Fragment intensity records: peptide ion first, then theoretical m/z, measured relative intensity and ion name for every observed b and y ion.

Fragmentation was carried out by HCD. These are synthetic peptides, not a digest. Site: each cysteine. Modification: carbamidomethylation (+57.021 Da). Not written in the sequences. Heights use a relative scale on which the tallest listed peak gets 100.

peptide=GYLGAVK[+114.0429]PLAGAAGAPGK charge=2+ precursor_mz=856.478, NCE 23
909.52[100] y(11)
803.44[58] b(7)
1151.65[41] y(12)
301.19[34] y(3)
689.89[22] y(15)(2+)
561.30[21] b(6)
746.44[20] y(16)(2+)
1411.77[20] b(15)
462.23[16] b(5)
1250.72[15] y(13)
625.86[12] y(13)(2+)
576.33[10] y(12)(2+)
628.34[9] y(8)
661.38[8] y(14)(2+)
1378.78[8] y(15)
429.25[6] y(5)
699.38[6] y(9)
500.28[5] y(6)
1084.61[5] b(10)
334.18[4] b(3)
1321.76[4] y(14)
221.09[3] b(2)
372.22[3] y(4)
391.20[3] b(4)
1212.67[3] b(12)
1283.71[3] b(13)
571.32[2] y(7)
827.97[2] y(17)(2+)
1013.58[2] b(9)
147.11[1] y(1)
1141.64[1] b(11)

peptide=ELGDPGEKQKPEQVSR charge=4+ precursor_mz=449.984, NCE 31
461.58[100] y(12)(3+)
518.93[13] y(14)(3+)
643.35[10] y(11)(2+)
691.87[10] y(12)(2+)
715.37[9] y(6)
358.19[6] y(6)(2+)
429.23[3] y(11)(3+)
489.28[3] y(4)
550.31[3] y(9)(2+)
361.22[2] y(3)
499.93[2] y(13)(3+)
614.84[2] y(10)(2+)
618.32[2] y(5)
843.47[1] y(7)

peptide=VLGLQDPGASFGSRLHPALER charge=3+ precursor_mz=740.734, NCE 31
797.93[100] y(15)(2+)
1004.52[28] y(19)(2+)
270.18[17] b(3)
855.44[15] y(16)(2+)
919.47[15] y(17)(2+)
213.16[9] b(2)
175.12[4] y(1)
585.34[3] y(5)
685.37[3] y(12)(2+)
749.40[3] y(14)(2+)
749.90[3] b(15)(2+)
976.01[3] y(18)(2+)
383.27[2] b(4)
568.32[2] y(10)(2+)
626.35[1] b(6)
1061.06[1] y(20)(2+)

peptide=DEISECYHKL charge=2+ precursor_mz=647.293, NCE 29
245.08[100] b(2)
936.42[60] y(7)
525.26[32] y(8)(2+)
260.20[17] y(2)
358.16[14] b(3)
397.26[14] y(3)
468.72[14] y(7)(2+)
1049.51[14] y(8)
720.35[12] y(5)
849.39[12] y(6)
445.19[6] b(4)
560.32[5] y(4)
589.78[4] y(9)(2+)
1034.39[3] b(8)
581.75[2] b(9)(2+)
425.20[1] y(6)(2+)

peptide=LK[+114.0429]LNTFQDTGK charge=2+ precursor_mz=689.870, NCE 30
1023.51[100] y(9)
910.43[42] y(8)
356.23[28] b(2)
633.33[28] y(10)(2+)
305.18[18] y(3)
796.38[17] y(7)
420.21[16] y(4)
695.34[16] y(6)
147.11[15] y(1)
469.31[15] b(3)
204.13[12] y(2)
548.27[10] y(5)
1265.65[6] y(10)

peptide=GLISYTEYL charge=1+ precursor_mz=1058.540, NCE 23
927.45[100] b(8)
764.38[77] b(7)
635.34[37] b(6)
775.35[26] y(6)
534.29[20] b(5)
688.32[20] y(5)
525.26[18] y(4)
295.17[13] y(2)
371.23[11] b(4)
888.43[11] y(7)
284.20[8] b(3)
424.21[5] y(3)

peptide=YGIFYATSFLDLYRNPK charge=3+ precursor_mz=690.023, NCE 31
867.95[100] y(14)(2+)
794.41[80] y(13)(2+)
712.88[57] y(12)(2+)
221.09[42] b(2)
677.37[35] y(5)
334.18[31] b(3)
953.00[25] y(16)(2+)
244.17[18] y(2)
905.48[16] y(7)
790.46[13] y(6)
626.84[10] y(10)(2+)
1018.57[10] y(8)
924.49[9] y(15)(2+)
1252.67[9] y(10)
453.25[8] y(7)(2+)
147.11[7] y(1)
514.31[7] y(4)
1353.72[6] y(11)
358.21[5] y(3)
1165.64[5] y(9)
1424.75[5] y(12)
481.24[4] b(4)
583.32[4] y(9)(2+)
395.73[2] y(6)(2+)
509.79[2] y(8)(2+)

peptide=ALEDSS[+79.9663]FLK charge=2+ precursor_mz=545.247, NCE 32
185.13[100] b(2)
905.37[69] y(7)
776.32[54] y(6)
147.11[51] y(1)
260.20[26] y(2)
407.27[22] y(3)
661.30[14] y(5)
509.73[6] y(8)(2+)
574.26[5] y(4)

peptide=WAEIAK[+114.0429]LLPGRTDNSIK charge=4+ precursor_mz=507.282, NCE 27
494.26[100] y(9)(2+)
607.35[30] y(11)(2+)
550.81[23] y(10)(2+)
387.17[7] b(3)
258.12[5] b(2)
485.95[5] y(12)(3+)
509.63[5] y(13)(3+)
571.29[5] b(5)
763.94[5] y(13)(2+)
926.51[5] b(7)
329.85[4] y(9)(3+)
614.01[4] y(16)(3+)
147.11[3] y(1)
461.27[3] y(4)
500.25[3] b(4)
728.42[3] y(12)(2+)
813.43[3] b(6)
820.48[3] y(14)(2+)
407.22[2] b(6)(2+)
547.32[2] y(14)(3+)
987.52[2] y(9)
445.74[1] y(8)(2+)
590.34[1] y(15)(3+)

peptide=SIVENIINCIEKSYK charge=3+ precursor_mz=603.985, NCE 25
805.42[100] y(13)(2+)
755.88[27] y(12)(2+)
201.12[18] b(2)
691.36[14] y(11)(2+)
577.80[6] y(9)(2+)
300.19[3] b(3)
634.34[3] y(10)(2+)
1041.50[2] y(8)
521.26[1] y(8)(2+)

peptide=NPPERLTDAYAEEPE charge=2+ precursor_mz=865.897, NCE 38
245.11[100] y(2)
923.46[31] b(8)
994.50[13] b(9)
148.06[12] y(1)
1357.64[10] b(12)
1486.68[8] b(13)
1157.56[7] b(10)
497.75[6] b(9)(2+)
1228.60[5] b(11)
579.28[3] b(10)(2+)
594.30[3] b(5)
212.10[2] b(2)
462.23[2] b(8)(2+)
808.43[2] b(7)
309.16[1] b(3)